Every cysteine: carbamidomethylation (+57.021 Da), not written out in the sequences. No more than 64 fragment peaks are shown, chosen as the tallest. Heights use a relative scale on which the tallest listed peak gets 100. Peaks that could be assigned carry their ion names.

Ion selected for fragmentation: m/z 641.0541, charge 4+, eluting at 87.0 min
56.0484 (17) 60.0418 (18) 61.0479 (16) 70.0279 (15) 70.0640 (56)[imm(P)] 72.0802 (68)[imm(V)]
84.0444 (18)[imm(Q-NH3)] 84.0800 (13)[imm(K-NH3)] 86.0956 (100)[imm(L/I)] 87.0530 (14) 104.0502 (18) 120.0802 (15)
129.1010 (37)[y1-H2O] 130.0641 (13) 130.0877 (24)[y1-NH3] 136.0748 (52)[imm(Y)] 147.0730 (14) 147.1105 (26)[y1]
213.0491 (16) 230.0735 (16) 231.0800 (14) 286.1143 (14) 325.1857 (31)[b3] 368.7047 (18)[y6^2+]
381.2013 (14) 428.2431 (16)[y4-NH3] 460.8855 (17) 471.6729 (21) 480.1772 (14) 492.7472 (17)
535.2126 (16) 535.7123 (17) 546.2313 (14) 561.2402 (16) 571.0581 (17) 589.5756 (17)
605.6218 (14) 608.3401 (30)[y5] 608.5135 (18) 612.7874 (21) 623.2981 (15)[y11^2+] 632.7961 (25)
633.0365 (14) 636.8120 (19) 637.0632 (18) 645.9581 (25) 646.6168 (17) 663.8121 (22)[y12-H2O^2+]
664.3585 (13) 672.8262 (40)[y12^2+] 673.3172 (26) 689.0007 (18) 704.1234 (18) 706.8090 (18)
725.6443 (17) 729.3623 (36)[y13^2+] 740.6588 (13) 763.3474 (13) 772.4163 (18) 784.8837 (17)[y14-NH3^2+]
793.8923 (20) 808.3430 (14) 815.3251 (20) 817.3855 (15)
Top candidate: NPIGDYSNDQLVGLVDSQYQGLK with a calcium ion in place of two protons (+37.947 Da); the site is not settled - possible
Neutral mass: 2560.187 Da

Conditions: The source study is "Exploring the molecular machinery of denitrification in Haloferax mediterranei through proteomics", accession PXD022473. The sample analysed here came from Haloferax mediterranei ATCC 33500. Sample conditions: strain: R-4 (ATCC 33500); material: membrane fraction (detergent micelles); genotype: wild type; treatment: anaerobic with 50 mM nitrate (denitrifying); time: 6 days anaerobic incubation; medium: 20% salt water with 0.5% yeast extract; extract: Triton X-100 solubilised membrane proteins; method: reversed-phase peptide LC, positive ESI QTOF, Auto MS/MS. Cleaved with trypsin. The data were collected using CID fragmentation.